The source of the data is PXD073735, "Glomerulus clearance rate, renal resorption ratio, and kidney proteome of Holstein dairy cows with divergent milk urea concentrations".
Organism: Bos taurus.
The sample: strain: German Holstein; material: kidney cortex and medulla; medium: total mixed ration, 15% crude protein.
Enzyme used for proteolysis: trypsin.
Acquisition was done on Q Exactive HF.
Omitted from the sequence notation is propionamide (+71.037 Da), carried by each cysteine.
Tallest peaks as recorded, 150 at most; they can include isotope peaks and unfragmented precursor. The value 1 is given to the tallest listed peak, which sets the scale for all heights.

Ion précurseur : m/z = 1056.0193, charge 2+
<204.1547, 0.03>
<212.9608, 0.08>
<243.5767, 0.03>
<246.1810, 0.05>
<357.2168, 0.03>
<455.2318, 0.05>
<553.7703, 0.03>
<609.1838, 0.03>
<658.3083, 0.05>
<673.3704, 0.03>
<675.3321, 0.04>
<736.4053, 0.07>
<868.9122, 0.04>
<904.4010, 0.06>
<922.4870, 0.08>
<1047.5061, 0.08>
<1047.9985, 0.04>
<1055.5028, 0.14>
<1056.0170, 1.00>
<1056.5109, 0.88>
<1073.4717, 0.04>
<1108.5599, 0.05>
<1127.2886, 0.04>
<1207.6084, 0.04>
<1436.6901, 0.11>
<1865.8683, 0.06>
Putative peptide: RSPNPALWWVNDQGDEVK (90%)
Modifications: none | Elemental formula: C94H139N27O29 | Precursor mass error: +0.4 ppm | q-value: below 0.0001 | From protein: Acyl-coenzyme A synthetase ACSM1, mitochondrial (ACSM1, Q9BEA2) | Position in protein: 68-85 | Species: Bos taurus | Observed mass: 2110.024 Da | Order not shown by the fragments: R1-N4, P5-L7, N11-D12, Q13-D15, V17-K18
Annotated peaks: y2 246.18; y6 675.33; y8 904.40; b4 455.23; b7 736.41; b8 922.49; b9 1108.56; b12 1436.69; b15++ 868.91; b16 1865.87; y3-H2O 357.22; y6-NH3 658.31; precursor-NH3++ 1047.51; precursor++ 1056.02; precursor-NH3++ isotope 1048.00; precursor++ isotope 1056.51